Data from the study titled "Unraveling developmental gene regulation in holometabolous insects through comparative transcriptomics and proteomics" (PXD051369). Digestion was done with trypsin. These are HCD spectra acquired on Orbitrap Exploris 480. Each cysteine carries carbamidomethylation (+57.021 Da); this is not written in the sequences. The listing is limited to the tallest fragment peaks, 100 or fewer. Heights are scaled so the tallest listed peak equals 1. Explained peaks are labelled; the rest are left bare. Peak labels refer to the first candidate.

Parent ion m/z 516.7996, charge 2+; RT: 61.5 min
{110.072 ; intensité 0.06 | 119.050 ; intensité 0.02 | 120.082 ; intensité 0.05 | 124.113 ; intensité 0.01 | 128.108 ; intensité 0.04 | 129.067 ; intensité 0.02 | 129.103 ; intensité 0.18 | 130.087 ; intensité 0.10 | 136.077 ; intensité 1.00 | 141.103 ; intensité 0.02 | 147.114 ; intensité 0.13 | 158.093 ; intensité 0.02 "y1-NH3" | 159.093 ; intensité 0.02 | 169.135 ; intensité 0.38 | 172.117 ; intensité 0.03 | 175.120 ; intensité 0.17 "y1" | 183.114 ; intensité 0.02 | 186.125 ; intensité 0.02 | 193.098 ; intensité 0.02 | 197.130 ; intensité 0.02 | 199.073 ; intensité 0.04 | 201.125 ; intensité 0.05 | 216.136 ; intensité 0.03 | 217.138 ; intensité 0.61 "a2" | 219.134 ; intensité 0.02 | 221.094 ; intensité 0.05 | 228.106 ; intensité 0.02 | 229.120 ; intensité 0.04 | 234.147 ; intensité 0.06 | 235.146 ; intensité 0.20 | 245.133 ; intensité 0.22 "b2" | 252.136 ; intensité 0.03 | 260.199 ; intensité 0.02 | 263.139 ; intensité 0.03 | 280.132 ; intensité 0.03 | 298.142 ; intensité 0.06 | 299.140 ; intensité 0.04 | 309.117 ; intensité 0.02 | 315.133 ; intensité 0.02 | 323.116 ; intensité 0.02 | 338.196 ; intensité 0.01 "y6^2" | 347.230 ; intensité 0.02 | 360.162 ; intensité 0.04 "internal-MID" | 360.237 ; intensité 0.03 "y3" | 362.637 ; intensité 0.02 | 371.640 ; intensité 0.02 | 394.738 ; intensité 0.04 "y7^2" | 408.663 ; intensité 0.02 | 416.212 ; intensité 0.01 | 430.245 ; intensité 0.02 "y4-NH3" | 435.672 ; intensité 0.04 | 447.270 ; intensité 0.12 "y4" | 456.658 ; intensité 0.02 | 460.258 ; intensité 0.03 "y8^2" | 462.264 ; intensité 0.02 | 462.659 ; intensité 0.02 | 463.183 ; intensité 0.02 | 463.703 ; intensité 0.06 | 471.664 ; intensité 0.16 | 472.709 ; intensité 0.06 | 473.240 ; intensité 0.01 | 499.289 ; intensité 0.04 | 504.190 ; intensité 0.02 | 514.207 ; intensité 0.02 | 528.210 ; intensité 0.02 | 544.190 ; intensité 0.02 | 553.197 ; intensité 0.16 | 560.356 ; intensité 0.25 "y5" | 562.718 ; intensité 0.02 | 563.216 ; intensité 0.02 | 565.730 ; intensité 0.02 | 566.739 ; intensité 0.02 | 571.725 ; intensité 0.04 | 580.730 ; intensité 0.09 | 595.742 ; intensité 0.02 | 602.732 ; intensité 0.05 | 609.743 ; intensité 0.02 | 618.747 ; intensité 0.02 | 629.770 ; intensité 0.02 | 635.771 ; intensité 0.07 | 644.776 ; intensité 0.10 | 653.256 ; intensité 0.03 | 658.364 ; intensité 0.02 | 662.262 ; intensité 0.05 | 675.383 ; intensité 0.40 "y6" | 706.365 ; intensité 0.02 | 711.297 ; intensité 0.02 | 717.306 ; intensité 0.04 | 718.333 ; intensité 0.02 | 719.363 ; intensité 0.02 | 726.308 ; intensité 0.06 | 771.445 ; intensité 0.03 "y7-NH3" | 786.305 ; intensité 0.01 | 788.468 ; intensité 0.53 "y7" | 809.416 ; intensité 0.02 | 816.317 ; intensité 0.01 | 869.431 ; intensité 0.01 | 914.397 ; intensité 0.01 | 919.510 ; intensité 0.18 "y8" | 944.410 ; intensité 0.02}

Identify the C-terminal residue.
Arginine (R)

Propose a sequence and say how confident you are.
IMIDLSGKR
Assignment confidence: confident

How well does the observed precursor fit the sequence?
Theory gives m/z 516.7972; the error is then +4.7 ppm.

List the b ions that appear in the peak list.
b2.

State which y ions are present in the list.
y1, y3, y4, y5, y6, y7 and y8.